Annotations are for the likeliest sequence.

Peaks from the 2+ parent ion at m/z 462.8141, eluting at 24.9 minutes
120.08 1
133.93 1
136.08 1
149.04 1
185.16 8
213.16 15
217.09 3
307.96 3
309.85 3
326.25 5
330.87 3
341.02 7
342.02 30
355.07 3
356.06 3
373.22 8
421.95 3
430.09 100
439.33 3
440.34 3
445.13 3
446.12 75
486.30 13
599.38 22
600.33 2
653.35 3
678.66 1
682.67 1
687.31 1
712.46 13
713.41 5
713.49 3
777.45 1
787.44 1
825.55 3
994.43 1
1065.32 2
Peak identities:
185.16  a2+
213.16  b2+
326.25  b3+
373.22  y3+
439.33  b4+
486.30  y4+
599.38  y5+
712.46  y6+
825.55  y7+
Possible sequences:
1. VLILLPTR, 99%
Modified residues: none
Mass error: -3.4 ppm
Residues the ladder does not order: P6-R8

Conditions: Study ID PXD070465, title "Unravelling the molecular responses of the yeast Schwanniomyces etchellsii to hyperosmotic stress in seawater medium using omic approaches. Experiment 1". Sample conditions: organism: Schwanniomyces etchellsii; strain: CECT 11406; material: yeast cells. Proteins were proteolysed with trypsin. Mass spectrometer: TripleTOF 6600+.